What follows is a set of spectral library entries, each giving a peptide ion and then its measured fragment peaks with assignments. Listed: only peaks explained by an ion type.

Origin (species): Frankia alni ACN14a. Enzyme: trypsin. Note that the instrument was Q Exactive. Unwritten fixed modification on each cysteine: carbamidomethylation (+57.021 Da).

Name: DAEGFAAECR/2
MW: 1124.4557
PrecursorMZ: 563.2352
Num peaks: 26
84.05 9 imm. E-H2O
88.04 5 a1
102.06 28 imm. E
112.09 6 imm. R-NH3
120.08 33 imm. F
158.09 5 y1-NH3
159.08 91 a2
169.06 7 b2-H2O
173.09 7 int. AE-CO
175.12 50 y1
187.07 100 b2
201.09 12 int. AE
258.11 7 int. AEG
316.12 15 b3
318.12 10 y2-NH3
334.14 5 int. EGF
335.15 37 y2
373.14 12 b4
377.18 5 y6++
464.19 25 y3
535.23 58 y4
606.27 93 y5
753.34 32 y6
810.36 94 y7
921.40 8 y8-H2O
939.40 20 y8
Conf.: 99%